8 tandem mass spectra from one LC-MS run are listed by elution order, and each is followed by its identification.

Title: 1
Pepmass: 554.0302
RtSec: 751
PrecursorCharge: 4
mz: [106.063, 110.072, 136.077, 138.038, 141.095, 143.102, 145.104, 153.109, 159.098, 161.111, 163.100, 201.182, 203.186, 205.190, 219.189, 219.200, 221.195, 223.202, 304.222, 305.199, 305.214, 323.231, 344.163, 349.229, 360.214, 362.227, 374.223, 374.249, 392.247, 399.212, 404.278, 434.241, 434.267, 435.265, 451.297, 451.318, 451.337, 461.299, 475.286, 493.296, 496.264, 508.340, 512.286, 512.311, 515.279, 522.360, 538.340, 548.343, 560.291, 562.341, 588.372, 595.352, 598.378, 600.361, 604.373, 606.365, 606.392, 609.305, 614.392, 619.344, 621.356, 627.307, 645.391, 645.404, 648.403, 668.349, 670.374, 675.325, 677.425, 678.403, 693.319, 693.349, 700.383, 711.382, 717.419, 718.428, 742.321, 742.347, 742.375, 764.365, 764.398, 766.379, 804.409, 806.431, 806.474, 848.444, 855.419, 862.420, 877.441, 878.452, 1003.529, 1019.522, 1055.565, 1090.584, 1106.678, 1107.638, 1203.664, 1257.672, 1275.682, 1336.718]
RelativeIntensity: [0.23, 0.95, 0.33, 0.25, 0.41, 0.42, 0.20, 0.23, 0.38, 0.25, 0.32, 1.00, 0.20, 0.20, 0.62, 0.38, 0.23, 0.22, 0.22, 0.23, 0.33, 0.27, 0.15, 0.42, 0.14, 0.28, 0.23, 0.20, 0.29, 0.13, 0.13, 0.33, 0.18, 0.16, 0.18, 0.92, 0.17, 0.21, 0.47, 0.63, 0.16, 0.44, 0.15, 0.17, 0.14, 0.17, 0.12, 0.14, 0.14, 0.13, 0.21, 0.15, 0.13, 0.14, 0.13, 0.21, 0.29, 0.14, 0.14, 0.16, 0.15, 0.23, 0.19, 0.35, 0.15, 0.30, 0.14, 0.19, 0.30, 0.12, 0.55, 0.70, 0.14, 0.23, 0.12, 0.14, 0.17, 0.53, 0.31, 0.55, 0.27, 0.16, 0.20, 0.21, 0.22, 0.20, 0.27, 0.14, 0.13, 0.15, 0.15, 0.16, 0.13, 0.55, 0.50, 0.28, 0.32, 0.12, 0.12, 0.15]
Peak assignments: 110.072 [immonium H]; 305.214 [cleaved tag]; 451.318 [y1]; 508.340 [y2]; 560.291 [b3-H2O]; 645.404 [y3]; 675.325 [b4-H2O]; 693.349 [b4]; 1003.529 [y7]; 1090.584 [y8]; 1203.664 [y9]
Putative IDs: {"[iTRAQ8plex]-EGSDGIM[Oxidation]LSGETAHGK[iTRAQ8plex]": "90%"}
Stretches of unproven order: E1-D4, G5-M7, G10-A13

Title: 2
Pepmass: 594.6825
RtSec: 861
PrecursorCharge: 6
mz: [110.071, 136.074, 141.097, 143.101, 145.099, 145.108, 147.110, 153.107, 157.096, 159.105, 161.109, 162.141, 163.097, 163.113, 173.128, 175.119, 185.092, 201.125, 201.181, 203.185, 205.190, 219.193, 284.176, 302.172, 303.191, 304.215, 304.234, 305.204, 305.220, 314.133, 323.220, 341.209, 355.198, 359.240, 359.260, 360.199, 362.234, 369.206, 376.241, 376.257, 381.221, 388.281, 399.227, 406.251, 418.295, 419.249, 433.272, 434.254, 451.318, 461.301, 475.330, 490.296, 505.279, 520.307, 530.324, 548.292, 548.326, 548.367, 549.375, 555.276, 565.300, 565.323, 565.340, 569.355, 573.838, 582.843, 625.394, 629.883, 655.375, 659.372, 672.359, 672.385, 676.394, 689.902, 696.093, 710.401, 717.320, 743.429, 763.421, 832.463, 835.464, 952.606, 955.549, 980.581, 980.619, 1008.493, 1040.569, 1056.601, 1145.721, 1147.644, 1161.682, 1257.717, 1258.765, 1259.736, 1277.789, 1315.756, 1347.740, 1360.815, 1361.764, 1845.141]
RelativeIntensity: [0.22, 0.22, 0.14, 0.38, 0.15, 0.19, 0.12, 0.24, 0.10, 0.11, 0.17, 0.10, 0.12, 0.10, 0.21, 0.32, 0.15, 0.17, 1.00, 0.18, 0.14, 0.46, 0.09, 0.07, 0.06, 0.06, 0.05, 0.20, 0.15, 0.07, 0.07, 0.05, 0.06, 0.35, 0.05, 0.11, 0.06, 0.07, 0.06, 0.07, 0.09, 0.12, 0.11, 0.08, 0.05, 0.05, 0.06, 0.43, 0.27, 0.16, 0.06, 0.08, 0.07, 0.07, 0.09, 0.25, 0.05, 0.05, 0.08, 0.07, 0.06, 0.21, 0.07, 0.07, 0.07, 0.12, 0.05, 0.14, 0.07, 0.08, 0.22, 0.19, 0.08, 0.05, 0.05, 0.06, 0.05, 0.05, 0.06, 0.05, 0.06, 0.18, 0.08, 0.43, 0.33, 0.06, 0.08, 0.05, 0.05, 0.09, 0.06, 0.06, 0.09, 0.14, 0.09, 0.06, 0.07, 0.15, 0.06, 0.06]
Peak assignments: 175.119 [y1]; 302.172 [int SIT]; 314.133 [int PTD]; 359.240 [y3]; 399.227 [int PSIT]; 434.254 [b1]; 520.307 [a2]; 530.324 [b4-H2O^2]; 548.292 [b2]; 573.838 [b5-H2O^2]; 582.843 [b5^2]; 629.883 [y9^2]; 672.359 [y6]; 689.902 [b7^2]; 696.093 [y14^3]; 952.606 [a3]; 980.581 [b3]; 1147.644 [b5-NH3]; 1161.682 [y8]; 1258.765 [y9]; 1259.736 [b6-H2O]; 1277.789 [b6]; 1360.815 [b7-H2O]; 1361.764 [b7-NH3]; 1845.141 [y12]
Putative IDs: {"[iTRAQ8plex]-ENK[iTRAQ8plex]PSITVIQGPK[iTRAQ8plex]PGK[iTRAQ8plex]PTDLAR": "99%"}
Stretches of unproven order: P4-S5, I9-Q10, G11-K13, G15-K16, P17-D19, L20-A21

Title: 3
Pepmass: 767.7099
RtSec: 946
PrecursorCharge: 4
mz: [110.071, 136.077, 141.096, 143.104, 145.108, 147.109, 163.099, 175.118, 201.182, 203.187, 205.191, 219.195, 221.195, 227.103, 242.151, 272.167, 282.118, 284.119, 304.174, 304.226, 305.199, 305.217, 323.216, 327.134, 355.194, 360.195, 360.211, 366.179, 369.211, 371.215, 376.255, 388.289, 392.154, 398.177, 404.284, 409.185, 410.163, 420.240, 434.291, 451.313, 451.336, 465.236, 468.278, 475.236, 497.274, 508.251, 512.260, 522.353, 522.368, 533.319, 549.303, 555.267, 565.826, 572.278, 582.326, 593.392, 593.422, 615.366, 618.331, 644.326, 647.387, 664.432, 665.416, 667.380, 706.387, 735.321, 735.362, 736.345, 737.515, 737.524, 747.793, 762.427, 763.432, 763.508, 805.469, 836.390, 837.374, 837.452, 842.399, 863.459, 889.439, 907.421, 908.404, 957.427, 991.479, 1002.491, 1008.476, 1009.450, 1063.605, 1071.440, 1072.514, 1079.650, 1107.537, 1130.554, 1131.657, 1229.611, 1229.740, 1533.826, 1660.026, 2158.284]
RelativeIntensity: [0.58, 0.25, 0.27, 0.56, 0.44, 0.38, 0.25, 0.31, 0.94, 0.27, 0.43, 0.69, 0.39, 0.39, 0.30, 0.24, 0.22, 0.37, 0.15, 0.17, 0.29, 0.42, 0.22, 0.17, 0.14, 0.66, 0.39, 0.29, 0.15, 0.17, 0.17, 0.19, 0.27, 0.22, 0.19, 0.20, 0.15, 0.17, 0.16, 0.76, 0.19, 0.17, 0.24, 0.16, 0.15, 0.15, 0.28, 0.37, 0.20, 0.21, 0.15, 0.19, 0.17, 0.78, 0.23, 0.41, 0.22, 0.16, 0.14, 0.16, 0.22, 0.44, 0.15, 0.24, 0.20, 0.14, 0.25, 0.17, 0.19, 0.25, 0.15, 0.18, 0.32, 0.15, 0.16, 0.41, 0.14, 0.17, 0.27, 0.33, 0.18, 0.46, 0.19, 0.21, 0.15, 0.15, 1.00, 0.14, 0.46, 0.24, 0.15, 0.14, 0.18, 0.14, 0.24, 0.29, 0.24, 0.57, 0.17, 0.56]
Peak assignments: 136.077 [immonium Y]; 434.291 [y1-NH3]; 451.313 [y1]; 522.353 [y2]; 565.826 [b4^2]; 593.392 [y3]; 615.366 [b5^2]; 664.432 [y4]; 737.515 [b1]; 763.508 [y5]; 1079.650 [b11^2]; 1229.740 [b5]; 2158.284 [b11]
Putative IDs: {"[iTRAQ8plex]-K[iTRAQ8plex]YTEVK[iTRAQ8plex]PALTNM[Oxidation]VAAAK[iTRAQ8plex]": "90%"}
Stretches of unproven order: Y2-E4, K6-N11

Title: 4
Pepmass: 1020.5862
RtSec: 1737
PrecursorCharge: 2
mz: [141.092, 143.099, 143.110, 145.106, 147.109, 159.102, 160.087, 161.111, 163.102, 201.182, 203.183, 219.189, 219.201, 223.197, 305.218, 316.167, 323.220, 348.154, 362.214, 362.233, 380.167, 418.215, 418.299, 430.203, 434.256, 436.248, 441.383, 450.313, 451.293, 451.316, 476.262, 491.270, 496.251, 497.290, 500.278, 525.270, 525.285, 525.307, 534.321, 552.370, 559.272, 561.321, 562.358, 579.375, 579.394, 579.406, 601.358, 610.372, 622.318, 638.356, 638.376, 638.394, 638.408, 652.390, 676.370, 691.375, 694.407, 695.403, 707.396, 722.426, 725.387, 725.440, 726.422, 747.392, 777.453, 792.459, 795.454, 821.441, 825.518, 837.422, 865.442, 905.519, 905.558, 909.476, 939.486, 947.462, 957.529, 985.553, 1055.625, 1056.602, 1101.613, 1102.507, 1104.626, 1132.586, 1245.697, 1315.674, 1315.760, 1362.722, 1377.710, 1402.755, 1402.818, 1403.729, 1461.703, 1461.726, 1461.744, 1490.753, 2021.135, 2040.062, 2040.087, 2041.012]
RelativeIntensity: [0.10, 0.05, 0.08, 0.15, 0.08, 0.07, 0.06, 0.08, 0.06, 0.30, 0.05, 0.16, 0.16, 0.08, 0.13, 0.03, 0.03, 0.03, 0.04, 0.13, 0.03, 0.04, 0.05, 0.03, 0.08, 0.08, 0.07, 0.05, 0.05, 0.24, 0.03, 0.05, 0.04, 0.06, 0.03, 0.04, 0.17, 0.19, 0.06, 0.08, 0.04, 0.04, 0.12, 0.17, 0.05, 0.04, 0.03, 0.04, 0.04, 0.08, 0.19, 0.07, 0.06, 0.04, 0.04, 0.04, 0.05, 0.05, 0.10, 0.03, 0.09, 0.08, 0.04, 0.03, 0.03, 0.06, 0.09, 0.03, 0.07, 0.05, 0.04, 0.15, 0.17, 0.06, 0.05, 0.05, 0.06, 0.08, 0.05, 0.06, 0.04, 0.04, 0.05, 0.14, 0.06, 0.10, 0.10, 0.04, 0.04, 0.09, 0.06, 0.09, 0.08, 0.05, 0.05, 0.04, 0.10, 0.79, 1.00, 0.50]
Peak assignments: 362.233 [b1]; 451.316 [y1]; 525.307 [b2]; 562.358 [y2-NH3]; 579.375 [y2]; 638.376 [b3]; 694.407 [y3]; 707.396 [b4-H2O]; 777.453 [y4-H2O]; 795.454 [y4]; 1132.586 [b7]; 1245.697 [b8]; 1402.755 [y9]; 1461.744 [b10]
Putative IDs: {"[iTRAQ8plex]-GYISPYFITDQK[iTRAQ8plex]": "99%"}
Stretches of unproven order: S4-F7

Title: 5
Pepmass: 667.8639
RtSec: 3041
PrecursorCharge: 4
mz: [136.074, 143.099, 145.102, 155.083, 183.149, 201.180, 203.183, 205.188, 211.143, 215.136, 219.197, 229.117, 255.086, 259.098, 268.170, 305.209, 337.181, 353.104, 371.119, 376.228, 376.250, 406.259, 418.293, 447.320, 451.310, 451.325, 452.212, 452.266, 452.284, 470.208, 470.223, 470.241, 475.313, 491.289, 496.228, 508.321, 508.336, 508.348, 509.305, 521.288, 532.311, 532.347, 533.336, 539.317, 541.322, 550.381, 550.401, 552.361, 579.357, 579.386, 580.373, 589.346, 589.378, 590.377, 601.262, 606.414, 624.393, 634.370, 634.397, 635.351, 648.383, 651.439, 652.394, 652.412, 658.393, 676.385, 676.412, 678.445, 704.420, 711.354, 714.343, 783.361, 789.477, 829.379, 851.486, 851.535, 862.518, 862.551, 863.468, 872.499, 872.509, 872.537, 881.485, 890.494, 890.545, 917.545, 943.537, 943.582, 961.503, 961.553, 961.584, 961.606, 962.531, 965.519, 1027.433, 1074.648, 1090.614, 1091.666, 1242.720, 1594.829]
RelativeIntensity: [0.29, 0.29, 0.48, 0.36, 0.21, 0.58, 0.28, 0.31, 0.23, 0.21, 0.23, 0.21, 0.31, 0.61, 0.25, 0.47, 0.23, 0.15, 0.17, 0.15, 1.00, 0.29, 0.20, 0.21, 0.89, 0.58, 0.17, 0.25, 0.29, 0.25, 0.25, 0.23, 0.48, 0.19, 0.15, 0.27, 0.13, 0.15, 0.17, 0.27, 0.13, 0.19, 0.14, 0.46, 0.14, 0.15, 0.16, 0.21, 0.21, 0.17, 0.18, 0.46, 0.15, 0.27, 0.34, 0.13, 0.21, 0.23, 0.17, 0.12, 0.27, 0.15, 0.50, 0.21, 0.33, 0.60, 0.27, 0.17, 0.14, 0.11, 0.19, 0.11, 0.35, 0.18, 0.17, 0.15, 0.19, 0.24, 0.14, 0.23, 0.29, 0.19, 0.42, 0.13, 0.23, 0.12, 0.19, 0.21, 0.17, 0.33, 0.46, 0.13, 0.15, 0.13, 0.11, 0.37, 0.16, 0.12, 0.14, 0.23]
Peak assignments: 376.250 [b1]; 447.320 [a2]; 451.325 [y1]; 470.223 [int PGISD]; 475.313 [b2]; 532.347 [b3]; 550.381 [y2]; 601.262 [int PGISDM]; 634.397 [y3-NH3]; 651.439 [y3]; 658.393 [b5-H2O]; 676.385 [b5]; 789.477 [b6]; 863.468 [y5-H2O]; 872.509 [b7-H2O]; 881.485 [y5]; 943.537 [b8-H2O]; 961.553 [b8]; 1074.648 [b9]; 1594.829 [y12]
Putative IDs: {"[iTRAQ8plex]-AVGGSLTAIPGISDMIDDTVK[iTRAQ8plex]": "99%"}
Stretches of unproven order: G4-S5, T7-A8, P10-I16

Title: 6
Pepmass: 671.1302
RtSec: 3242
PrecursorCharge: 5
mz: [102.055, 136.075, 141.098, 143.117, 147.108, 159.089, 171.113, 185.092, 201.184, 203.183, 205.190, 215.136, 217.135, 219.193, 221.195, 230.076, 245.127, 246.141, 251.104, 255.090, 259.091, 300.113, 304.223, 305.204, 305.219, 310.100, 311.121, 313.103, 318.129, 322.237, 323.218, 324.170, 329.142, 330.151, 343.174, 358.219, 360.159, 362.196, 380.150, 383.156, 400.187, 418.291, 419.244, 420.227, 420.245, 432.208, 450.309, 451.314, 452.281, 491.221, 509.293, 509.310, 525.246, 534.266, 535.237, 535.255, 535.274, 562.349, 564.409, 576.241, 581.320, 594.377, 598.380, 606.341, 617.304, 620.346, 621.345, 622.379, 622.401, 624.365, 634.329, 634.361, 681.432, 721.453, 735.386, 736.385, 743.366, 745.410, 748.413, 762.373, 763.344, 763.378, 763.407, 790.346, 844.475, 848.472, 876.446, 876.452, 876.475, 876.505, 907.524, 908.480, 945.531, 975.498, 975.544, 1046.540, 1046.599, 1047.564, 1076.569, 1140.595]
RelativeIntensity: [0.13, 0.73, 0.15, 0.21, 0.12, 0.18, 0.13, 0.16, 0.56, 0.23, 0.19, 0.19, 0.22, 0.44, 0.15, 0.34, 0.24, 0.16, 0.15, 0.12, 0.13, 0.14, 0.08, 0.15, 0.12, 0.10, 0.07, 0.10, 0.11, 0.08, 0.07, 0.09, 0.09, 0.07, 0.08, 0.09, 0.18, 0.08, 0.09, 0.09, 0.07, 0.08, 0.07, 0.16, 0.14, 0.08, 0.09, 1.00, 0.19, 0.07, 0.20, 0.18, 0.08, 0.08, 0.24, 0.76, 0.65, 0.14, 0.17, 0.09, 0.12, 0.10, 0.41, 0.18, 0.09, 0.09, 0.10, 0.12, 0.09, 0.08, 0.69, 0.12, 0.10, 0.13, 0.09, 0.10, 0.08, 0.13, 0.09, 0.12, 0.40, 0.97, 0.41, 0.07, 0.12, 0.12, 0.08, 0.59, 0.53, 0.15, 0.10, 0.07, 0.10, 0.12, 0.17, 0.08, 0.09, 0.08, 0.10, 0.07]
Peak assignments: 102.055 [immonium E]; 136.075 [immonium Y]; 318.129 [int TTD]; 329.142 [int VND]; 420.245 [b1]; 451.314 [y1]; 535.274 [b2]; 598.380 [y2]; 606.341 [a3]; 634.329 [b3]; 745.410 [y3]; 763.378 [b4]; 876.452 [b5]; 908.480 [y4]; 945.531 [y5-CH4SO]; 975.544 [b6]; 1076.569 [y6-CH4SO]; 1140.595 [y6]
Putative IDs: {"[iTRAQ8plex]-DDVELVAVNDPFITTDYMTYM[Oxidation]FK[iTRAQ8plex]": "98%"}
Stretches of unproven order: A7-Y17, M18-T19

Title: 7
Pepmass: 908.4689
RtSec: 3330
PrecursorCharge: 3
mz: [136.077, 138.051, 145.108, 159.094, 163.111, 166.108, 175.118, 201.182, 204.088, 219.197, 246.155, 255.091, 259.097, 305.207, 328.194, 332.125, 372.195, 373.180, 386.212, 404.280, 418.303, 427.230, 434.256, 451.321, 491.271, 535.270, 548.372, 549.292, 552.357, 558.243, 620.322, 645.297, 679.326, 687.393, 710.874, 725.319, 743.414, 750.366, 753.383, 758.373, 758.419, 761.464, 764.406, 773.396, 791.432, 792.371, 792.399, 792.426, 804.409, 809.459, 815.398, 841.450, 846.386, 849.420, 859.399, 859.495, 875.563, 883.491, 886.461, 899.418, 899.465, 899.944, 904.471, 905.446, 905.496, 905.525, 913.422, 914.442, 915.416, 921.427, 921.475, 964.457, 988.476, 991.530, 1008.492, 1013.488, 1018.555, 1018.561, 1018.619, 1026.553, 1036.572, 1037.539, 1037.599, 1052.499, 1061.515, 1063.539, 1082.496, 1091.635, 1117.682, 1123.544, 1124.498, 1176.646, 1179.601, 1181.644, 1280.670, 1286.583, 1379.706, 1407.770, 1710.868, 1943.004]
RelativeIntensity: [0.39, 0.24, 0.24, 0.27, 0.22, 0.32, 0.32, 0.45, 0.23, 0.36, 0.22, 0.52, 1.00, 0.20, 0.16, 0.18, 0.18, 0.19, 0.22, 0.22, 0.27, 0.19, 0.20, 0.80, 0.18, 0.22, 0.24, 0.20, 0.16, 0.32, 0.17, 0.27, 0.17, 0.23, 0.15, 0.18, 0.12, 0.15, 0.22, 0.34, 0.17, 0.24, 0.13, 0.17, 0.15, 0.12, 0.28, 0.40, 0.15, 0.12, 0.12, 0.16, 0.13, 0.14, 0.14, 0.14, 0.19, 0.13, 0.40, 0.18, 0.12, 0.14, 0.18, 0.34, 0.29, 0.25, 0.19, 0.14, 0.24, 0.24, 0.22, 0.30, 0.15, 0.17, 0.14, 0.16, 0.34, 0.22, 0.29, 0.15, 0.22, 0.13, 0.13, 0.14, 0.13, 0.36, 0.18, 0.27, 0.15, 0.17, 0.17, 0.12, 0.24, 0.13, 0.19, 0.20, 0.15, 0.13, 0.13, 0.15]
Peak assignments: 136.077 [immonium Y]; 175.118 [y1]; 386.212 [y3]; 645.297 [y6]; 679.326 [y12^2]; 758.373 [y7]; 773.396 [b5-H2O]; 791.432 [b5]; 921.427 [y8]; 1052.499 [y9]; 1286.583 [y11]
Putative IDs: {"[iTRAQ8plex]-DNGSIIIFDSAYAMYISGDNPR": "90%"}
Stretches of unproven order: D1-I5, I6-S10, Y12-A13, S17-D19, N20-P21

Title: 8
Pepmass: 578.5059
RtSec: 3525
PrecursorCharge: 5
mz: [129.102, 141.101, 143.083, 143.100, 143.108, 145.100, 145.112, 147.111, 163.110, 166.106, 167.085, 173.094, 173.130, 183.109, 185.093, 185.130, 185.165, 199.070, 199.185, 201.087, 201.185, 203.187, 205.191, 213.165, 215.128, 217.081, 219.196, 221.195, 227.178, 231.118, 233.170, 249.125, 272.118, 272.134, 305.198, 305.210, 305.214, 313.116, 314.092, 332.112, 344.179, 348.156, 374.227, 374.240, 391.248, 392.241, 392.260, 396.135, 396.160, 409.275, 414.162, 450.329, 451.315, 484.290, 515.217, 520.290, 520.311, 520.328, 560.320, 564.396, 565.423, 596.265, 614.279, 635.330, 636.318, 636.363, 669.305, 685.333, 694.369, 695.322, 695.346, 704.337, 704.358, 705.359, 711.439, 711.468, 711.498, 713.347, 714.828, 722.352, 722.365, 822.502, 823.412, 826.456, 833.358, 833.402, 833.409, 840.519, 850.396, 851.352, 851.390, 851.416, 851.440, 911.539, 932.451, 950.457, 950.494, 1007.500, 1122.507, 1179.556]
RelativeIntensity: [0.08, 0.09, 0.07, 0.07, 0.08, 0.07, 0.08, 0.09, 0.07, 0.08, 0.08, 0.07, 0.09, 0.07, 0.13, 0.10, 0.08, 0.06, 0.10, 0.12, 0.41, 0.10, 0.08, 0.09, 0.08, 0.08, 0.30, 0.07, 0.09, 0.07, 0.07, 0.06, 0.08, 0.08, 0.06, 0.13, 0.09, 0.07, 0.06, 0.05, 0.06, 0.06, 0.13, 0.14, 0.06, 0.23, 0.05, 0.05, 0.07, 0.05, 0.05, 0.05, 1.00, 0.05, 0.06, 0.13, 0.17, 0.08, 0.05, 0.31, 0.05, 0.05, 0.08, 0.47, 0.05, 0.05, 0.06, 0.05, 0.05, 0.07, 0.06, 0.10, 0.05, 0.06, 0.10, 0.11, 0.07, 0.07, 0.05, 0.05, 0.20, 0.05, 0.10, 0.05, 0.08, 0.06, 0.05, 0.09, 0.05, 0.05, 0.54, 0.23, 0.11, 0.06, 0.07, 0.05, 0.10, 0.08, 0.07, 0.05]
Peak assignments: 305.210 [cleaved tag]; 348.156 [int AEF]; 392.241 [b1]; 451.315 [y1]; 520.311 [b2]; 564.396 [y2]; 635.330 [b3]; 694.369 [a4]; 704.358 [b4-H2O]; 711.468 [y3]; 722.365 [b4]; 822.502 [y4-H2O]; 823.412 [a5]; 833.402 [b5-H2O]; 840.519 [y4]; 851.416 [b5]; 911.539 [y5]; 932.451 [b6-H2O]; 950.457 [b6]; 1007.500 [b7]; 1122.507 [b8]; 1179.556 [b9]
Putative IDs: {"[iTRAQ8plex]-SQDSEVGDGTTTVVLLAAEFLK[iTRAQ8plex]": "99%"}
Stretches of unproven order: T10-A17

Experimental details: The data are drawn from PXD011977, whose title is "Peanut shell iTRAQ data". The sample under study is from Arachis hypogaea. Recorded for this sample: run type: fraction series; material: shell; extract: high-pH reversed-phase peptide fraction; itraq channels: mixed treatment conditions. The peptides result from digestion with trypsin. Source instrument: TripleTOF 5600.